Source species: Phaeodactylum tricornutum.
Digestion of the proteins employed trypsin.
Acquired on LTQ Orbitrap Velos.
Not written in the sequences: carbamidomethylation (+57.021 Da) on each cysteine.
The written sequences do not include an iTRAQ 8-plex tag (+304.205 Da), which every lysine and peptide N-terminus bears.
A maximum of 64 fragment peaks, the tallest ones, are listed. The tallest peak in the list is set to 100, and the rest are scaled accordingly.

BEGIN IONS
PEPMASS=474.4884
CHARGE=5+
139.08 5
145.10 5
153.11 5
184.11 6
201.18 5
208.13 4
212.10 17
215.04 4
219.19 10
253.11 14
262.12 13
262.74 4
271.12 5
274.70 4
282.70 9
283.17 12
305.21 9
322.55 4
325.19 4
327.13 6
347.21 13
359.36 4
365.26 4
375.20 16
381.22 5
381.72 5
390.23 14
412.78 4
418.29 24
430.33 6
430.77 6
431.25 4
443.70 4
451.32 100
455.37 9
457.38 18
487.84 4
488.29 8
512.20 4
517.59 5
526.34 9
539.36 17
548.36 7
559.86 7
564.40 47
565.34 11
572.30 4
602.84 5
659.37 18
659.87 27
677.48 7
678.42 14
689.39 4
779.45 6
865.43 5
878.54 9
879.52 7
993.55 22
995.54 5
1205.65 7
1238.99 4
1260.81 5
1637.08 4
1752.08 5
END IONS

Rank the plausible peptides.
LM[+15.9949]ITVDPNLIGGFLIK [firm]

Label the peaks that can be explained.
262.12 (internal-GGF) | 282.70 (y2^2+) | 305.21 (intact tag) | 325.19 (internal-PNL) | 327.13 (internal-DPN) | 375.20 (internal-IGGF) | 412.78 (y4^2+) | 418.29 (b1) | 451.32 (y1) | 526.34 (y7^2+) | 564.40 (y2) | 677.48 (y3) | 678.42 (b3) | 779.45 (b4) | 878.54 (b5) | 993.55 (b6)

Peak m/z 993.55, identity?
The ion at m/z 993.55 is b6, corresponding to the first 6 residues (LMITVD), charge 1+.